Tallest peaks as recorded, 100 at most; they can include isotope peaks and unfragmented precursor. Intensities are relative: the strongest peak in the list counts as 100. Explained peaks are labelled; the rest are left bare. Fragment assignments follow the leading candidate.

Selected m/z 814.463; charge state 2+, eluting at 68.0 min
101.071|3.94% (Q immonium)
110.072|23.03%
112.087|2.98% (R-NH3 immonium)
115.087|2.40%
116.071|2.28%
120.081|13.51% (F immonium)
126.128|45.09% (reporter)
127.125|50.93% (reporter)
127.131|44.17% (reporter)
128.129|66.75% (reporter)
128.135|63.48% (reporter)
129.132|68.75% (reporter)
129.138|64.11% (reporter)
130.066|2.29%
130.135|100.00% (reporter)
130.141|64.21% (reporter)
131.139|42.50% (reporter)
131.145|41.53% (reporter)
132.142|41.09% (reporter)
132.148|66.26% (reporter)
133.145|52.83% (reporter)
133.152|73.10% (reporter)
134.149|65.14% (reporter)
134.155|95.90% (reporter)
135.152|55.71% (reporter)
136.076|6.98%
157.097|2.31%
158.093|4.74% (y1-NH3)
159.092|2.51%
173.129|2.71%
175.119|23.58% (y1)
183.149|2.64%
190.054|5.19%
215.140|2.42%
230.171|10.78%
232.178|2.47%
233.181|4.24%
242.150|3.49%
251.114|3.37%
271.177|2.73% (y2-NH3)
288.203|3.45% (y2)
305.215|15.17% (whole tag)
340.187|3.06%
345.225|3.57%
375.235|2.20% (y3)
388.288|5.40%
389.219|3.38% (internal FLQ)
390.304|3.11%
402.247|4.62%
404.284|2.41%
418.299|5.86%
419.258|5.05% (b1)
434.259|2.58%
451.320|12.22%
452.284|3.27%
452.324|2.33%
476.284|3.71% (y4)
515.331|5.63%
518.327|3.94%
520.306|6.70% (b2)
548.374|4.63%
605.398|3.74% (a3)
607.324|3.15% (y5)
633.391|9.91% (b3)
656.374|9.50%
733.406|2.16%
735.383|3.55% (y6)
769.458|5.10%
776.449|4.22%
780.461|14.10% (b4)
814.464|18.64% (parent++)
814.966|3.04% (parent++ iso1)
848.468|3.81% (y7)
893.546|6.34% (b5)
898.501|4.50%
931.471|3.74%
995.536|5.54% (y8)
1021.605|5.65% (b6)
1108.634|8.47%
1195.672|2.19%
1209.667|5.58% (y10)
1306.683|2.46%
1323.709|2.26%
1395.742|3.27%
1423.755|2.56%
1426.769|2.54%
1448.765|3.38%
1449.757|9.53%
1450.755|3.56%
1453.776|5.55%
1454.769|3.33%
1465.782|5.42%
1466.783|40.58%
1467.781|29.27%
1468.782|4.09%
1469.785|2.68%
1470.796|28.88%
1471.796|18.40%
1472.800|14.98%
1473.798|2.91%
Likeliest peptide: (tmtpro)-NTLFLQMTSLR
Est. probability: 50%
Alternative assignments: (tmtpro)-NTLFLQMTSIR [50%]
These differ only by I and L, which have the same mass.
Measured neutral mass: 1626.911 Da

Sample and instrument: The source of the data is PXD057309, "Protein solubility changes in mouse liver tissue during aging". The sample comes from Mus musculus. The sample: run type: fraction series; material: liver; fraction: 15. Proteolytic enzyme: trypsin. How were the spectra acquired? On Orbitrap Exploris 480, using HCD.